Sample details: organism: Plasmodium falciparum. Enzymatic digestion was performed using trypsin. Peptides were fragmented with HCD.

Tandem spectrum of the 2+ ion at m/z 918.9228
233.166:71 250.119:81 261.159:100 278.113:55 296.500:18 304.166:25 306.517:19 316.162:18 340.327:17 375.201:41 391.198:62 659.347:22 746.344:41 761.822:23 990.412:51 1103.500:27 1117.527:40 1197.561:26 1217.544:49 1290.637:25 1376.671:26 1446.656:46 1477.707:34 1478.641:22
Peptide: NYITQNIEDQNEAER [high, 99%]
Monoisotopic mass: 1835.8286 Da
Error: +1.3 ppm
Matched intensity: 51%
Backbone bonds with an ion: 8 of 14
Stretches of unproven order: N1-Y2, T4-Q5, E8-D9, Q10-E12, E14-R15
Assignments: 250.119 a2 | 278.113 b2 | 304.166 y2 | 375.201 y3 | 391.198 b3 | 746.344 y6 | 990.412 y8 | 1103.500 y9 | 1217.544 y10 | 1446.656 y12